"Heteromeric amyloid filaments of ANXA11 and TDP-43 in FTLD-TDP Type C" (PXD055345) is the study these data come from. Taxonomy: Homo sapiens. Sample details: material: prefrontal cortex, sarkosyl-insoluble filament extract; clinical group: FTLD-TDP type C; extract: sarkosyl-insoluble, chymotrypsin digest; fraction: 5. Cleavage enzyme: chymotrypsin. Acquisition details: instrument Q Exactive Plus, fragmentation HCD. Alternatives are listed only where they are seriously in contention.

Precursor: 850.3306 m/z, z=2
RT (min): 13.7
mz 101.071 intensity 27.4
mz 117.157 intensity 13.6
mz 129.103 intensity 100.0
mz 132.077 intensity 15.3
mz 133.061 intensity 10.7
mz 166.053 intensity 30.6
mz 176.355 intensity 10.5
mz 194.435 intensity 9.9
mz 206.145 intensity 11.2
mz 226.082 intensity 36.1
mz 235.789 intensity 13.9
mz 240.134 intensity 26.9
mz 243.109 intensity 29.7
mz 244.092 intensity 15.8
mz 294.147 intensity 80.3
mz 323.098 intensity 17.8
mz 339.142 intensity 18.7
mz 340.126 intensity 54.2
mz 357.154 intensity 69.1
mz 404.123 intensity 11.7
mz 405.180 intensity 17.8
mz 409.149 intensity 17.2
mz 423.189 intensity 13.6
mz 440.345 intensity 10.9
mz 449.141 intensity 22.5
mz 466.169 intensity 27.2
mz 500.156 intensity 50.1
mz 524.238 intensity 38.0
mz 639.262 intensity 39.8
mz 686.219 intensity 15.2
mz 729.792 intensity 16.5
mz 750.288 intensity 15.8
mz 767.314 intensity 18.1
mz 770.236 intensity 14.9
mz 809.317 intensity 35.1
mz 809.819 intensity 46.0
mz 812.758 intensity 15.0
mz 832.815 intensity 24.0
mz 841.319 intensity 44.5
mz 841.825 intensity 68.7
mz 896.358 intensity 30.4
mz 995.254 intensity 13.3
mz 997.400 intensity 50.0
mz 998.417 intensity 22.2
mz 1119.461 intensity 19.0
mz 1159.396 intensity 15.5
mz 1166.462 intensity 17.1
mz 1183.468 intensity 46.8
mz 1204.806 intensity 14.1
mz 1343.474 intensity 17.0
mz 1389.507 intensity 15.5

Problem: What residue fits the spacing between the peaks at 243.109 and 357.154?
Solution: Taking the difference yields 114.045, in agreement with asparagine (N), residue mass 114.043.

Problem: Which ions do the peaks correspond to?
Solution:
a1: 101.071
y1: 166.053
b2-NH3: 226.082
b2: 243.109
int. QD: 244.092
y2: 294.147
b3-H2O: 339.142
b3-NH3: 340.126
b3: 357.154
y3-H2O: 405.180
y3: 423.189
b4-NH3: 500.156
y4: 524.238
y5: 639.262
b6-NH3: 686.219
y6-NH3: 750.288
y6: 767.314
p-H2O++: 841.319
p-NH3++: 841.825
y7: 896.358
y8: 997.400
b10-NH3: 1159.396
y10-NH3: 1166.462
y10: 1183.468
b12-NH3: 1389.507

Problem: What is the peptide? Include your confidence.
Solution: QNNC[+57.0215]GETEQDTEKM[+15.9949]
Confidence: confident, 99%
Competing matches: -